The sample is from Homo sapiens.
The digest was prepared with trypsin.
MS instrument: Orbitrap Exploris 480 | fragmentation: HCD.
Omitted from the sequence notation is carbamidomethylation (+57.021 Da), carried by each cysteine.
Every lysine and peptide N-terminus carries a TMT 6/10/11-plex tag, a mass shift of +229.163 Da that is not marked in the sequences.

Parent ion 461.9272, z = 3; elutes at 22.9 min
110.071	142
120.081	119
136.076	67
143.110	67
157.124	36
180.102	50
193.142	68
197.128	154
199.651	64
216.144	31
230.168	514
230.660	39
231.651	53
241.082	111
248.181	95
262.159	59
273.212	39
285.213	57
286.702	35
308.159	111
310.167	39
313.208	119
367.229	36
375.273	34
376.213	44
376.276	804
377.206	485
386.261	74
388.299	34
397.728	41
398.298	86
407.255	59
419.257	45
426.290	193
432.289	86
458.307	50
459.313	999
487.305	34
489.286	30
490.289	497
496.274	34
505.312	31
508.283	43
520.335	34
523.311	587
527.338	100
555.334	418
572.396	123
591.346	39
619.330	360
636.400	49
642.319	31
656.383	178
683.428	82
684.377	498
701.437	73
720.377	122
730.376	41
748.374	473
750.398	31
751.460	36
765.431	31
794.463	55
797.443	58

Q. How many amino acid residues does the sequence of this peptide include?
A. A total of 7 residues.

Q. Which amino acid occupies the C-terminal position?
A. The residue is lysine (K).

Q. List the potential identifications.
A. M[Oxidation]LEEIM[Oxidation]K, very strong

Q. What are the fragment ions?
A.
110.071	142 ?
120.081	119 ?
136.076	67 ?
143.110	67 ?
157.124	36 ?
180.102	50 ?
193.142	68 ?
197.128	154 ?
199.651	64 ?
216.144	31 ?
230.168	514 tag ion
230.660	39 ?
231.651	53 ?
241.082	111 ?
248.181	95 ?
262.159	59 y2^2+
273.212	39 ?
285.213	57 ?
286.702	35 ?
308.159	111 ?
310.167	39 ?
313.208	119 ?
367.229	36 ?
375.273	34 ?
376.213	44 ?
376.276	804 y1
377.206	485 b1
386.261	74 ?
388.299	34 ?
397.728	41 ?
398.298	86 ?
407.255	59 ?
419.257	45 ?
426.290	193 b2-CH4SO
432.289	86 ?
458.307	50 ?
459.313	999 y2-CH4SO
487.305	34 ?
489.286	30 ?
490.289	497 b2
496.274	34 ?
505.312	31 ?
508.283	43 ?
520.335	34 ?
523.311	587 y2
527.338	100 ?
555.334	418 b3-CH4SO
572.396	123 y3-CH4SO
591.346	39 ?
619.330	360 b3
636.400	49 y3
642.319	31 ?
656.383	178 ?
683.428	82 ?
684.377	498 b4-CH4SO
701.437	73 y4-CH4SO
720.377	122 a4
730.376	41 ?
748.374	473 b4
750.398	31 ?
751.460	36 ?
765.431	31 y4
794.463	55 ?
797.443	58 ?

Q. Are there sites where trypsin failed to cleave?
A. Zero.